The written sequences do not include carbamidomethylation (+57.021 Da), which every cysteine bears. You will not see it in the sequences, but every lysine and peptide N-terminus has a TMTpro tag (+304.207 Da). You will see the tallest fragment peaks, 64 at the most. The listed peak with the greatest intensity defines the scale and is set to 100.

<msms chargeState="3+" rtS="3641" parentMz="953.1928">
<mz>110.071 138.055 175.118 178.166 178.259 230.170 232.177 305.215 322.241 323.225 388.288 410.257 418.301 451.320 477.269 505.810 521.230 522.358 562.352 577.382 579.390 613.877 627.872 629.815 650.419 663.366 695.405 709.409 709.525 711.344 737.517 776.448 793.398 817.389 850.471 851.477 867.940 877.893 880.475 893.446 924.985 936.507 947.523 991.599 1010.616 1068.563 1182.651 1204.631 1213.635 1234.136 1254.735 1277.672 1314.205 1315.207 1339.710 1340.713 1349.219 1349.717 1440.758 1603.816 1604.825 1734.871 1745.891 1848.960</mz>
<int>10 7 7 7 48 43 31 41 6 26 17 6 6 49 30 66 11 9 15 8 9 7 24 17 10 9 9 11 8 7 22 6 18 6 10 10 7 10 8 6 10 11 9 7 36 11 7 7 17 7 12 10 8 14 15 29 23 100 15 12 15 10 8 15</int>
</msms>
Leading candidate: KGTDIMYTGTLDCWRK (confident, 99%)
Formula: C108[13C]21H208N26[15N]6O35S2
Monoisotopic mass: 2856.5448 Da
Bonds covered: 9 of 15
Protein match: ADP/ATP translocase 2 (Slc25a5, P51881)
Neutral mass: 2856.557 Da
Fragment ions: y1 at 451.320; y4^2+ at 477.269; y5 at 1068.563; y8 at 1339.710; y9 at 1440.758; y10 at 1603.816; y11 at 1734.871; y11^2+ at 867.940; b1 at 737.517; b4 at 1010.616; b4^2+ at 505.810; b5^2+ at 562.352; b6 at 1254.735; b6^2+ at 627.872; b7^2+ at 709.409; y4-NH3 at 936.507; a1 at 709.525; precursor-NH3^3+ at 947.523; whole tag at 305.215; y10 13C at 1604.825

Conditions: The sample material stems from Mus musculus. Sample conditions: material: heart. Peptides were produced with trypsin as the protease. Instrument: Orbitrap Fusion Lumos, HCD.